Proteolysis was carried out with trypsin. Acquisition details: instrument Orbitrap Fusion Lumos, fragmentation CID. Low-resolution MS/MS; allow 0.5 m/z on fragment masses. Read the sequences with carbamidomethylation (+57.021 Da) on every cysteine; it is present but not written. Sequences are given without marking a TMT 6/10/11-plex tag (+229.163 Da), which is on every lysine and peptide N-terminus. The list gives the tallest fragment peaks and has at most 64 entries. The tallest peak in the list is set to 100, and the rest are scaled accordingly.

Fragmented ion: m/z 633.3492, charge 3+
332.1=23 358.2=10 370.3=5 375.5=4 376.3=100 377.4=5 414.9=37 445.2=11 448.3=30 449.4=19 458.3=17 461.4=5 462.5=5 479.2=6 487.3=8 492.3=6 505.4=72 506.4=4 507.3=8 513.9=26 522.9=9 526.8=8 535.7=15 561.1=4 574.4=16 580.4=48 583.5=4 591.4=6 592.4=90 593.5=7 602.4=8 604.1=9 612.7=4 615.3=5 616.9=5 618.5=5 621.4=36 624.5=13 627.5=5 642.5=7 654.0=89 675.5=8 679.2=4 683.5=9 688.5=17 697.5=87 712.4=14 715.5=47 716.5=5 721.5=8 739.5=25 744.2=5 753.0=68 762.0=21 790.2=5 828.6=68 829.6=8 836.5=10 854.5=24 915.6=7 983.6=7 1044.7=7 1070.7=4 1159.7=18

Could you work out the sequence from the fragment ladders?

Precursor record: m/z 633.3492 | charge 3+ | neutral mass 1897.026 Da.

y fragments, read from the C-terminus, starting with one water and one proton (19.018):
y1 376.3: +357.3 = K(+229.16)
y2 505.4: +129.1 = E
y3 592.4: +87.0 = S
y4 739.5: +147.1 = F
y5 854.5: +115.0 = D
y6 983.6: +129.1 = E
y7 1070.7: +87.1 = S
Final y -> MH+: 827.3 = an unresolved gap

The b series is read from the N-terminus and starts from a proton (1.007):
b2 448.3: +447.3 = possibly A + F, or A + M(+15.99), or M + S, after taking off the terminal +229.16
b4 602.4: +154.1 = possibly G + P
b5 715.5: +113.1 = L/I
b6 828.6: +113.1 = L/I
b7 915.6: +87.0 = S
b8 1044.7: +129.1 = E
b9 1159.7: +115.0 = D

Putting the steps together: <gap 447.3><gap 154.1>LLSEDFSEK. This is not a full sequence. L = Leu or Ile.

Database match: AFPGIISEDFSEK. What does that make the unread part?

447.3 Da is [TMT6plex]-AF, whose residues add up to 447.268.
154.1 Da is PG, whose residues add up to 154.074.
The peptide's calculated mass is 1897.024 Da.

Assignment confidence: 99%
Marked peaks: 376.3 (y1) | 592.4 (y3) | 654.0 (b10^2) | 697.5 (b11^2 or b5-H2O) | 505.4 (y2) | 753.0 (b12-H2O^2) | 828.6 (b6) | 580.4 (b9^2) | 715.5 (b5) | 414.9 (b6^2) | 448.3 (b2) | 513.9 (b8-H2O^2) | 739.5 (y4) | 854.5 (y5) | 762.0 (b12^2) | 1159.7 (b9) | 458.3 (b7^2) | 688.5 (b11-H2O^2) | 574.4 (y3-H2O or a4) | 535.7 (y7^2) | 836.5 (y5-H2O) | 522.9 (b8^2) | 602.4 (b4) | 487.3 (y2-H2O) | 721.5 (y4-H2O) | 829.6 (b6 M+1) | 1044.7 (b8) | 593.5 (y3 M+1) | 915.6 (b7) | 983.6 (y6) | 492.3 (y6^2) | 716.5 (b5 M+1) | 370.3 (y4^2) | 377.4 (y1 M+1) | 1070.7 (y7) | 506.4 (y2 M+1)